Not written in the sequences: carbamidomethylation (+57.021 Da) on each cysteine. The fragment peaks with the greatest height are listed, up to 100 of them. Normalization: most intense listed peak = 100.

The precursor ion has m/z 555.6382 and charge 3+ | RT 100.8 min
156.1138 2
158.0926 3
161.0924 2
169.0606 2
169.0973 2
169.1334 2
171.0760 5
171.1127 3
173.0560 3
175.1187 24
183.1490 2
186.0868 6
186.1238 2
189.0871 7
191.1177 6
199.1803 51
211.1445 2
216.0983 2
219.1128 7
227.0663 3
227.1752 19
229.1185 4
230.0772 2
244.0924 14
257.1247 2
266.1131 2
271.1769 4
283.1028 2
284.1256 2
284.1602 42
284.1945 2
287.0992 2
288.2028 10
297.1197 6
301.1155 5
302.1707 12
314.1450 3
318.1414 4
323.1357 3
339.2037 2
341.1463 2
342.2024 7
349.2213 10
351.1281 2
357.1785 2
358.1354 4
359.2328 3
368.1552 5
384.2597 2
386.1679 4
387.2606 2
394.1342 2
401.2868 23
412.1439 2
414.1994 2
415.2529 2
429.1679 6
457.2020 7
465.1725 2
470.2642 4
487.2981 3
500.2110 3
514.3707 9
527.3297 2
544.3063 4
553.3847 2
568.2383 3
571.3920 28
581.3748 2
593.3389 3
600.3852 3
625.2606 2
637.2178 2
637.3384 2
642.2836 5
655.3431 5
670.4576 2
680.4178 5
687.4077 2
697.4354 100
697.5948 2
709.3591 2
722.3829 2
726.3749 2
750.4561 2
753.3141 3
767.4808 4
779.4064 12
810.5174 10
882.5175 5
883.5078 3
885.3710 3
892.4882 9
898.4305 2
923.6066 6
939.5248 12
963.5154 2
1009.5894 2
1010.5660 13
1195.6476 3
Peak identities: 199.18 a2; 571.39 y5; 175.12 y1; 401.29 y3; 227.18 b2; 244.09 AGD internal; 1010.57 y10; 939.52 y9; 288.20 y2; 514.37 y4; 342.20 b3; 301.12 DQG internal; 882.52 y8; 655.34 b6; 470.26 b4; 271.18 y2-17; 767.48 y7; 314.15 QGQ internal; 1195.65 y12; 158.09 y1-17; 257.12 GQA internal; 898.43 b9; 726.37 b7; 384.26 y3-17; 357.18 LDQ internal; 414.20 LDQG internal; 284.19 GLL internal; 670.46 y6; 709.36 b7-17; 637.34 b6-18; 750.46 y7-17
Putative IDs:
1) LLDQGQAGDN[-17.0265]VGLLLR (confidence 90%)
Modified residues: ammonia loss on N10 | Elemental formula: C72H121N21O24 | Monoisotopic mass: 1663.8893 Da | Cleavages seen: 13 of 15 | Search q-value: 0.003 | Source protein: Elongation factor Tu (tuf1, Q1LI13) | Location: 267-282 | Taxon: Cupriavidus metallidurans | Precursor neutral mass: 1663.893 Da | Residues whose order the peaks leave open: G5-Q6

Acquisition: This one is from Cupriavidus metallidurans CH34. Sample details: medium: Tris-buffered mineral salt medium with sodium gluconate. The peptides result from digestion with trypsin. Instrument: Orbitrap Exploris 480 (fragmentation by HCD).